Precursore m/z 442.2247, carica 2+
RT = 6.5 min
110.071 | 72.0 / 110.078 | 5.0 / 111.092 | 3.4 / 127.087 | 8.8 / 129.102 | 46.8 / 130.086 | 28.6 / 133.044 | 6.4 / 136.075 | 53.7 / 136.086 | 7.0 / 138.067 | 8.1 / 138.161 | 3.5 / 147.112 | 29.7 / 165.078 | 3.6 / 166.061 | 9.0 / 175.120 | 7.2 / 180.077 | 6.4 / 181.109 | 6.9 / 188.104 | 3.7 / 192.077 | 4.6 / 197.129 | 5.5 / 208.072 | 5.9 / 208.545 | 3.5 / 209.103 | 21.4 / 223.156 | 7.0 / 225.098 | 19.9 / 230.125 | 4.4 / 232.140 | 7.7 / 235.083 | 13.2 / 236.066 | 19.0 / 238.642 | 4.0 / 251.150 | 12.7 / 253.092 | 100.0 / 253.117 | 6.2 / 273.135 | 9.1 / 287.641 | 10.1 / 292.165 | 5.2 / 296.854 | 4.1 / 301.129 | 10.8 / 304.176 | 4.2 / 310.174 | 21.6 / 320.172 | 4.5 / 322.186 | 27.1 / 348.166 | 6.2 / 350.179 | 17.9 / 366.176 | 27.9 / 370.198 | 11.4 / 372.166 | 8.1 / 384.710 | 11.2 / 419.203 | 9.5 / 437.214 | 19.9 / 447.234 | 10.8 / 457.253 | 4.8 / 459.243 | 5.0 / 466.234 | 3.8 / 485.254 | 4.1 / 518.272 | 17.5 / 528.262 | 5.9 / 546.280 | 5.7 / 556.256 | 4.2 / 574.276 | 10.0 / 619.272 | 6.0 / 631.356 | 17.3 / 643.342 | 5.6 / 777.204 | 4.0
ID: DHIAHYK (prob. 0.99)
PTMs: none
Calculated monoisotopic mass: 882.4348 Da
Precursor mass error: +0.1 ppm
Intensity explained: 76%
Cleavages seen: 6 of 6
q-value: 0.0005
Precursor neutral mass: 882.435 Da
Annotated peaks:
- H immonium, 110.071
- y1-H2O, 129.102
- y1-NH3, 130.086
- Y immonium, 136.075
- y1, 147.112
- internal-AH-CO, 181.109
- internal-AH, 209.103
- internal-HI-CO, 223.156
- a2, 225.098
- b2-H2O, 235.083
- internal-HI, 251.150
- b2, 253.092
- internal-HY-CO, 273.135
- b5²⁺, 287.641
- y2-H2O, 292.165
- internal-HY, 301.129
- y2, 310.174
- internal-HIA, 322.186
- b3-H2O, 348.166
- b3, 366.176
- internal-AHY, 372.166
- y6²⁺, 384.710
- b4-H2O, 419.203
- b4, 437.214
- y3, 447.234
- internal-HIAH, 459.243
- internal-IAHY, 485.254
- y4, 518.272
- a5, 546.280
- b5-H2O, 556.256
- b5, 574.276
- y5, 631.356

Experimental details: The peptides result from digestion with trypsin. Fragment spectra were generated by HCD and measured on Q Exactive.